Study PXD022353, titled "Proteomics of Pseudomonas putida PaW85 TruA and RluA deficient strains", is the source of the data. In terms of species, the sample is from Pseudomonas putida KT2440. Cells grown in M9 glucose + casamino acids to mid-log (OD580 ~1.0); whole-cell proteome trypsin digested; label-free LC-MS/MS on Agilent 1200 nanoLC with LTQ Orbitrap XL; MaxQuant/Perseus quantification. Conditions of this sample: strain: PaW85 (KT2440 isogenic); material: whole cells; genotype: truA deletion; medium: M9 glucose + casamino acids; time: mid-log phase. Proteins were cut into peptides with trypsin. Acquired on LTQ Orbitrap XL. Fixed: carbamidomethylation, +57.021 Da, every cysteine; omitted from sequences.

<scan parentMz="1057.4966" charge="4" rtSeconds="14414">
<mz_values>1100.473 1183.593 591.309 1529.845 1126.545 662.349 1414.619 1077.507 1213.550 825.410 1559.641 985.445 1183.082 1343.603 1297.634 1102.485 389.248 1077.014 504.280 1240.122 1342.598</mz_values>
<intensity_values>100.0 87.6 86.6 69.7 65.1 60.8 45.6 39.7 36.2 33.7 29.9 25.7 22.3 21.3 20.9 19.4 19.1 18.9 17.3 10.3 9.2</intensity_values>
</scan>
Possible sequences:
  NGCILHYQQNDATLKDGDLVLIDAGCEIDCYASDITR	probable
PTMs: only the fixed ones
Calculated monoisotopic mass: 4225.9355 Da
Error: +5.2 ppm
Intensity explained: 58%
Bonds covered: 12 of 36
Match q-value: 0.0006
Observed mass: 4225.957 Da
Order not fixed by the main ion series: N1-D11, T13-A24, G25-C26, I35-R37
Fragment assignments: {"389.248": "y3", "504.280": "y4", "591.309": "y5", "662.349": "y6", "825.410": "y7", "985.445": "y8", "1100.473": "y9", "1213.550": "y10", "1342.598": "y11", "1343.603": "b11", "1414.619": "b12", "1559.641": "y13"}